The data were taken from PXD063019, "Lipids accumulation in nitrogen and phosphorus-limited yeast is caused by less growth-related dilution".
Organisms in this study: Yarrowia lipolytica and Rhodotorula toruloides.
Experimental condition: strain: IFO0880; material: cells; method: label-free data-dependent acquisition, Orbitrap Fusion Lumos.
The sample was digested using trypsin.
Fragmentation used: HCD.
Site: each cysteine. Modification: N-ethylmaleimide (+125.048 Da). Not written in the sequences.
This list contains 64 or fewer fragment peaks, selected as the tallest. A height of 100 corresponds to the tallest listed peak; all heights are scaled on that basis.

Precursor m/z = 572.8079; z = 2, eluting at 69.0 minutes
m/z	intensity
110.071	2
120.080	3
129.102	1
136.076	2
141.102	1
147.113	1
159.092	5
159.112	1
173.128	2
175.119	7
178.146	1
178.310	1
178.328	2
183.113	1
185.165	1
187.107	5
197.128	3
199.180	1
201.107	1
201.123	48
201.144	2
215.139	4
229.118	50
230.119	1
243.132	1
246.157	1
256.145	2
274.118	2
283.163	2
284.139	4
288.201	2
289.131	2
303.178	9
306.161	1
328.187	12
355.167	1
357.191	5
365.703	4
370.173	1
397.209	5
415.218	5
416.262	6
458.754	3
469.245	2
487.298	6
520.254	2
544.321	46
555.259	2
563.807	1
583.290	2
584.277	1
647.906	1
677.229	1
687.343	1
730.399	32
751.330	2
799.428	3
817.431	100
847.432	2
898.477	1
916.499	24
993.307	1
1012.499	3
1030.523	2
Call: DLVSWGAIGAR
Reliability: 99%
Molecular formula: C51H81N15O15 | Theoretical neutral mass: 1143.6037 Da | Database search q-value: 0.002 | Neutral mass: 1143.601 Da | Residues the ladder does not order: D1-L2
Ions assigned: {"175.119": "y(1) +R", "246.157": "y(2) +A", "303.178": "y(3) +G", "416.262": "y(4) +I", "487.298": "y(5) +A", "544.321": "y(6) +G", "730.399": "y(7) +W", "365.703": "y(7)^2", "817.431": "y(8) +S", "916.499": "y(9) +V", "458.754": "y(9)^2", "229.118": "b(2) +DL", "328.187": "b(3) +V", "415.218": "b(4) +S", "357.191": "y(7)-17^2", "799.428": "y(8)-18", "397.209": "b(4)-18", "583.290": "b(5)-18", "201.123": "a(2)", "563.807": "p-18^2", "159.112": "internal VS-28", "187.107": "internal VS", "274.118": "internal SW", "159.092": "W immonium"}